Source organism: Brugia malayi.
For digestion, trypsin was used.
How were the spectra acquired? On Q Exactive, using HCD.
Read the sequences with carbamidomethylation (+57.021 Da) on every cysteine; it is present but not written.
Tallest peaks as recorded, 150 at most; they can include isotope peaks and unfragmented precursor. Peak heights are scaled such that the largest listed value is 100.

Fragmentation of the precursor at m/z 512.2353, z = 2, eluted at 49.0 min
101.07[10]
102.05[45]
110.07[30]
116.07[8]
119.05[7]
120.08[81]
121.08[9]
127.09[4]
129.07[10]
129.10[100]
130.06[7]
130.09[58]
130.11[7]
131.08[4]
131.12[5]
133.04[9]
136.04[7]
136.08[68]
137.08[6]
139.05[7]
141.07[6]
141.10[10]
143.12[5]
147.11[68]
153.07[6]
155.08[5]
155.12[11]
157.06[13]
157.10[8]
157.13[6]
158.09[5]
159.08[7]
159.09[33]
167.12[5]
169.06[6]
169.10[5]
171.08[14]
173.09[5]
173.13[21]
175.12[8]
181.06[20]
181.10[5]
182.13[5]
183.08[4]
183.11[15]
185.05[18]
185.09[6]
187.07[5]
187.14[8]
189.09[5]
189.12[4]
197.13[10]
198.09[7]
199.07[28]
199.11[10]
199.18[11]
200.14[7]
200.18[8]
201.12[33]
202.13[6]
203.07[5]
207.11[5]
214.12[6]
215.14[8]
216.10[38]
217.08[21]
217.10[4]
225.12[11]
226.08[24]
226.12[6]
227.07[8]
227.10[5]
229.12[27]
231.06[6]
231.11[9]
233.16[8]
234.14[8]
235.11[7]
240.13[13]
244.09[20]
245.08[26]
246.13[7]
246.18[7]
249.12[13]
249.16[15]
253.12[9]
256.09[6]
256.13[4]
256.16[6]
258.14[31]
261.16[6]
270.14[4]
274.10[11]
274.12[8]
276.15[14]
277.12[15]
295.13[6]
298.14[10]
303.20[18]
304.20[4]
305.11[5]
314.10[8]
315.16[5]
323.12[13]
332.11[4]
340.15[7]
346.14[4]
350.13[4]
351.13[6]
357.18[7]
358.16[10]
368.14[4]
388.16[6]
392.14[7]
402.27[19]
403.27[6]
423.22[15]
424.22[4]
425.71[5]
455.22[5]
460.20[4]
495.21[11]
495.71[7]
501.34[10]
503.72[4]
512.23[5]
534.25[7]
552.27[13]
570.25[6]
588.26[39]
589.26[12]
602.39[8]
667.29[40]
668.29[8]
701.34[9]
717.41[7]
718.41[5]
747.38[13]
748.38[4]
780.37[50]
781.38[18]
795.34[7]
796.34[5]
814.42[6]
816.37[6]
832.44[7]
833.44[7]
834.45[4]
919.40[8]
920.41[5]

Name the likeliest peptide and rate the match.
NELDEFEK, 0.99

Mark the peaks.
102.05	E immonium
120.08	F immonium
121.08	F immonium isotope
129.10	y1-H2O
130.09	y1-NH3
130.11	y1-H2O isotope
147.11	y1
216.10	a2
217.10	a2 isotope
226.08	b2-H2O
227.07	b2-NH3
244.09	b2
258.14	y2-H2O
276.15	y2
340.15	b3-NH3
357.18	b3
358.16	ELD internal
392.14	DEF internal
423.22	y3
424.22	y3 isotope
503.72	precursor-NH3++
512.23	precursor++
534.25	y4-H2O
552.27	y4
667.29	y5
668.29	y5 isotope
780.37	y6
781.38	y6 isotope